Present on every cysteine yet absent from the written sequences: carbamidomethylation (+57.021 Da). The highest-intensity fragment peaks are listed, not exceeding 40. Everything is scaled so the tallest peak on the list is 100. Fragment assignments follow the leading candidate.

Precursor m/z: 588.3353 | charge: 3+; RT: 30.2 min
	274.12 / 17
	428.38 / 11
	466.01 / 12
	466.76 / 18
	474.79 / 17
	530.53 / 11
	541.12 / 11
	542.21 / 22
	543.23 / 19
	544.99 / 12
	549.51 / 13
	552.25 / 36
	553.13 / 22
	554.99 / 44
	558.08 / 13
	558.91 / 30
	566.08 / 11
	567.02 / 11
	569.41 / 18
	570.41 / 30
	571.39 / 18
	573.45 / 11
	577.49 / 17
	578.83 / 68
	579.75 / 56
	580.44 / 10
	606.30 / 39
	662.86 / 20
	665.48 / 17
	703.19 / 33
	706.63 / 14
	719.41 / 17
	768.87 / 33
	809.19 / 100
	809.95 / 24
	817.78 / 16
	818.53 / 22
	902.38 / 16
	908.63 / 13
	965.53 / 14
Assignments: 428.38 (y7^2) | 606.30 (y10^2) | 662.86 (y11^2) | 474.79 (y12^3) | 552.25 (b5) | 665.48 (b6) | 908.63 (b8) | 703.19 (b12^2) | 809.19 (b14^2) | 558.91 (b10-18^2)
Proposed peptide: RNAPLLQDLIRNPDK
Assignment confidence: probable, 90%
Calculated mass: 1761.9850 Da; Precursor mass error: -0.5 ppm; Share of listed intensity explained: 34%; Bond coverage: 7 of 14; From protein: Dehydrogenase-like protein (Tb03.27F10.410, Q57WY0); Location: 237-251; Organism: Trypanosoma brucei; Neutral mass: 1761.984 Da; Order not shown by the fragments: R1-A3, Q7-D8, L9-N12, P13-D14

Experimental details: Species sampled: Trypanosoma brucei brucei TREU927. Sample conditions: strain: TREU927; material: affinity-purified mitoribosomal small subunit assembly intermediate. Protein digestion was performed with trypsin. Recorded on LTQ Orbitrap Elite. Fragment tolerance: 0.5 m/z.